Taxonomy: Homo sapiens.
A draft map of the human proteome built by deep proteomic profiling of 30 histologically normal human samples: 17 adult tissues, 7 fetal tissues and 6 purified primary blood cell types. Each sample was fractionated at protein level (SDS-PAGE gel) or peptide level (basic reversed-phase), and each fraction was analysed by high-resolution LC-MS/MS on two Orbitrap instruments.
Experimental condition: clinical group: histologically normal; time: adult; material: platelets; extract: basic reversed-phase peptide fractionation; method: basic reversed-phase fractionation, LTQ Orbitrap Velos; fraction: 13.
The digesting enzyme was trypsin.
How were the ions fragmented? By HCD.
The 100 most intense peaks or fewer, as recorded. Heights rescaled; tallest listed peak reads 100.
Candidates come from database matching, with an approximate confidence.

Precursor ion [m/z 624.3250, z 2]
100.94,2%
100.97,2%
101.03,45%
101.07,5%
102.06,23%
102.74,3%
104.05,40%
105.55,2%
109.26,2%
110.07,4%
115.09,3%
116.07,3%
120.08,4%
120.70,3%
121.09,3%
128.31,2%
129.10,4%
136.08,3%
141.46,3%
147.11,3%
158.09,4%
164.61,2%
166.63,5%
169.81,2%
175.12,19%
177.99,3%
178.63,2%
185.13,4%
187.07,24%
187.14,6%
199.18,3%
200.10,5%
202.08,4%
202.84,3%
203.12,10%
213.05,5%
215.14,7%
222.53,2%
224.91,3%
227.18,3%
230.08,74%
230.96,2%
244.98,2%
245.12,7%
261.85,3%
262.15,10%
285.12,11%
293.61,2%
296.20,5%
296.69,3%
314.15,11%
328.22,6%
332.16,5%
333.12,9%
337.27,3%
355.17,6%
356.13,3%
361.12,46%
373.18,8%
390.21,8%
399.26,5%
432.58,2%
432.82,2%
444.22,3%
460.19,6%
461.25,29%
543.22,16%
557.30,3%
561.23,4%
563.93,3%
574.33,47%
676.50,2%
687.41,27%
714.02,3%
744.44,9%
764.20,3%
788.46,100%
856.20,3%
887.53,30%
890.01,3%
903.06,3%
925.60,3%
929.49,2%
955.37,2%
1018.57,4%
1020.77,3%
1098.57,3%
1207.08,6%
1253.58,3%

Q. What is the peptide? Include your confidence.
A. (carb)-GEMVTILAQSR
Estimated confidence: 0.99

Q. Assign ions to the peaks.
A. 101.03: b1; 101.07: imm Q; 102.06: imm E; 104.05: imm M; 158.09: y1-NH3; 175.12: y1; 185.13: int. LA; 187.14: int. TI-CO; 199.18: int. IL-CO; 200.10: int. AQ; 202.08: a2; 215.14: int. TI; 227.18: int. IL; 230.08: b2; 245.12: y2-NH3; 262.15: y2; 314.15: int. MVT-H2O; 328.22: int. TIL; 332.16: int. MVT; 333.12: a3; 361.12: b3; 373.18: y3-NH3; 390.21: y3; 399.26: int. TILA; 444.22: y4-NH3; 460.19: b4; 461.25: y4; 543.22: b5-H2O; 557.30: y5-NH3; 561.23: b5; 574.33: y5; 687.41: y6; 788.46: y7; 887.53: y8; 1018.57: y9